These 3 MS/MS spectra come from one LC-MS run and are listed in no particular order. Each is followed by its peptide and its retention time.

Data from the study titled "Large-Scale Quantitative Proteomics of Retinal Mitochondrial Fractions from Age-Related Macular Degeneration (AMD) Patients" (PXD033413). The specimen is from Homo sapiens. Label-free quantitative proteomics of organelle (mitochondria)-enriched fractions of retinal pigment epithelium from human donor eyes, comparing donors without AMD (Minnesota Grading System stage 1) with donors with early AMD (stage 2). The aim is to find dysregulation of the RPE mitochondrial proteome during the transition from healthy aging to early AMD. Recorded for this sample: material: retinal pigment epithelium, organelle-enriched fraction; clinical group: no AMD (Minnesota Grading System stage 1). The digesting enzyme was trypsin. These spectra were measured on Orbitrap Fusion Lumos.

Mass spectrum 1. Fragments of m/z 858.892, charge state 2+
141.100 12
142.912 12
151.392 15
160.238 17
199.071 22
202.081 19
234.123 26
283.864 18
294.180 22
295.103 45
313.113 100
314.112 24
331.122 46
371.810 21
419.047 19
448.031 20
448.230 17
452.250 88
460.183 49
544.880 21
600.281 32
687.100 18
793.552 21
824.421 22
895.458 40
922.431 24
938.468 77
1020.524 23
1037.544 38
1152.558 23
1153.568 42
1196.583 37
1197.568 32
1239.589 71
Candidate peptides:
1. ESNFSDVNTNR[Deamidated]SAFK | almost certain
Peak annotations: b2-H2O = 199.071, SN internal = 202.081, y2 = 294.180, b3-H2O = 313.113, b3 = 331.122, y4 = 452.250, b4-H2O = 460.183, y7 = 824.421, y8 = 938.468, y9 = 1037.544, y10 = 1152.558, y11 = 1239.589
Elution time: 44.2 minutes

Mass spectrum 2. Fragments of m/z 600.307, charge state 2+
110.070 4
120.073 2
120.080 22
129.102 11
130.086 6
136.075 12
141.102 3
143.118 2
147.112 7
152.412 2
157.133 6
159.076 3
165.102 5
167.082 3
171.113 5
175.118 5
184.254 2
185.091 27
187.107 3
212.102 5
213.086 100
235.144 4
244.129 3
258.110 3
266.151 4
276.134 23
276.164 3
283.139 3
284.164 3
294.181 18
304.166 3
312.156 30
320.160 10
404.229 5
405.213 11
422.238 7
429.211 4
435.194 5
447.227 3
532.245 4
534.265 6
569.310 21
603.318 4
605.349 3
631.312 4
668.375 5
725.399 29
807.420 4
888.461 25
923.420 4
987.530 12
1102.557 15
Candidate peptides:
1. PDVYGVFQFK | almost certain
Peak annotations: Imm-F = 120.080, y1-H2O = 129.102, y1-NH3 = 130.086, Imm-Y = 136.075, y1 = 147.112, a2 = 185.091, b2 = 213.086, FQ internal = 276.134, a3 = 284.164, y2 = 294.181, GVF internal = 304.166, b3 = 312.156, VYG internal = 320.160, y3-H2O = 404.229, y3-NH3 = 405.213, y3 = 422.238, b5 = 532.245, y4 = 569.310, a6 = 603.318, b6 = 631.312, y5 = 668.375, y6 = 725.399, y7 = 888.461, y8 = 987.530, y9 = 1102.557
Elution time: 120.7 minutes

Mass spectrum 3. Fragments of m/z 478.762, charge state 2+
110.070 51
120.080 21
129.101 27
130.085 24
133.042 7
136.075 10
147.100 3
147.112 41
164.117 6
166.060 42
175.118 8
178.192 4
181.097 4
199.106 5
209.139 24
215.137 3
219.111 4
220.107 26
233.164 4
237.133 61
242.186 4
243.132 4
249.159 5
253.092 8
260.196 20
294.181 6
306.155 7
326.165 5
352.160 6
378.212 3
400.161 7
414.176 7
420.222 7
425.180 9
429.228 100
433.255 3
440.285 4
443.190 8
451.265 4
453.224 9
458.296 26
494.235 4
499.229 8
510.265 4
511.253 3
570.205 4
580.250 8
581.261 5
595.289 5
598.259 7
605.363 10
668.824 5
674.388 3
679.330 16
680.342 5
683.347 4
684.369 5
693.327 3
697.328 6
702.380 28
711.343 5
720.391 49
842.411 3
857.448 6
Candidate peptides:
1. VHS[Formyl]FPTLK | highly likely
Peak annotations: Imm-H = 110.070, Imm-F = 120.080, y1-H2O = 129.101, y1-NH3 = 130.085, y1 = 147.112, PT-H2O internal = 181.097, PT internal = 199.106, a2 = 209.139, TL internal = 215.137, b2 = 237.133, y2-H2O = 242.186, HS[Formyl] internal = 253.092, y2 = 260.196, y5-H2O^2 = 294.181, b3 = 352.160, HS[Formyl]F internal = 400.161, y7-H2O^2 = 420.222, y7^2 = 429.228, y4-H2O = 440.285, y4 = 458.296, b4 = 499.229, y5 = 605.363, b6 = 697.328, y6-H2O = 702.380, y6 = 720.391, y7 = 857.448
Elution time: 36.1 minutes